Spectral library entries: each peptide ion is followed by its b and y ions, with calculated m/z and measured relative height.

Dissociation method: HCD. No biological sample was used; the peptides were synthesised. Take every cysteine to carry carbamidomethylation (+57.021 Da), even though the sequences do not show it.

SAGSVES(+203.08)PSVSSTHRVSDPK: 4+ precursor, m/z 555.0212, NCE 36
147.113;10 y1
159.076;24 b2
216.098;11 b3
244.166;100 y2
303.130;6 b4
531.241;1 b6
606.820;2 y11++
650.336;1 y12++
698.863;17 y13++
838.453;1 y7
939.501;1 y8
1026.533;3 y9
1113.565;6 y10
1396.718;3 y13

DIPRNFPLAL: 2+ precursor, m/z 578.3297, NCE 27
132.102;34 y1
203.139;86 y2
229.118;31 b2
316.223;1 y3
372.195;22 b6++
413.276;28 y4
420.722;79 b7++
464.274;63 y8++
477.264;37 b8++
482.272;2 b4
512.782;52 b9++
560.344;3 y5
596.315;5 b5
743.383;62 b6
830.488;2 y7
840.436;3 b7
927.541;86 y8
953.520;100 b8
1024.557;36 b9

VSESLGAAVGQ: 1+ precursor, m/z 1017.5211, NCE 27
147.076;6 y1
187.108;2 b2
204.098;19 y2
303.166;18 y3
316.150;3 b3
374.203;14 y4
403.182;6 b4
445.241;12 y5
502.262;31 y6
516.266;10 b5
573.288;9 b6
615.346;13 y7
644.325;39 b7
702.378;8 y8
715.362;100 b8
814.430;41 b9
831.421;3 y9
871.452;9 b10

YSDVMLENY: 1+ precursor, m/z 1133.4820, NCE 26
182.081;5 y1
251.103;4 b2
296.124;39 y2
366.130;46 b3
425.167;15 y3
465.198;68 b4
538.251;37 y4
596.238;100 b5
669.291;37 y5
709.323;89 b6
768.360;5 y6
838.365;75 b7
883.387;1 y7
952.408;33 b8
970.419;2 y8

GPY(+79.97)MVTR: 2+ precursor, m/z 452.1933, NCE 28
155.081;13 b2
175.119;16 y1
276.167;14 y2
375.235;14 y3
398.111;17 b3
423.683;100 y6++
506.276;25 y4
529.152;4 b4
628.220;3 b5
749.305;49 y5
846.358;1 y6

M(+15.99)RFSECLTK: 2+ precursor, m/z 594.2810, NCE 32
147.113;73 y1
248.160;100 y2
304.144;4 b2
334.147;5 b5++
361.245;15 y3
414.162;23 b6++
451.212;3 b3
470.704;5 b7++
520.763;4 y8++
521.228;17 b8++
521.275;13 y4
538.244;6 b4
650.318;3 y5
667.287;54 b5
827.317;64 b6
884.418;19 y7
940.402;54 b7
1041.449;29 b8

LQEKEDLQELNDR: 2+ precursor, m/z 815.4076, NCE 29
175.119;37 y1
242.150;67 b2
290.146;8 y2
371.193;29 b3
404.189;20 y3
499.287;4 b4
517.273;30 y4
628.330;22 b5
630.315;44 y10++
646.315;35 y5
694.836;42 y11++
743.357;20 b6
758.866;20 y12++
774.374;44 y6
856.441;10 b7
887.458;57 y7
984.500;6 b8
1002.485;71 y8
1113.542;17 b9
1131.528;100 y9
1226.626;3 b10
1259.623;43 y10
1388.665;65 y11
1455.696;6 b12

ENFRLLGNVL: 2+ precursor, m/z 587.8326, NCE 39
132.102;22 y1
231.170;13 y2
244.093;7 b2
391.161;1 b3
547.262;20 b4
660.346;11 b5
773.430;10 b6
784.504;3 y7
830.452;31 b7
931.572;5 y8
944.495;100 b8
1043.563;2 b9

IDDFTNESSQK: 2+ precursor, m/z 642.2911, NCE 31
147.113;10 y1
229.118;59 b2
344.145;69 b3
362.203;19 y3
449.235;33 y4
578.278;17 y5
692.321;45 y6
793.369;100 y7
940.437;44 y8
1055.464;74 y9
1170.491;80 y10

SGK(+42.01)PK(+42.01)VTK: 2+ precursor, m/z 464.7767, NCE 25
145.061;4 b2
147.113;4 y1
248.160;5 y2
307.697;1 y5++
315.166;68 b3
347.229;3 y3
392.750;26 y6++
421.261;5 y7++
517.334;2 y4
582.325;1 b5
614.387;100 y5
681.393;2 b6
782.441;1 b7
784.493;3 y6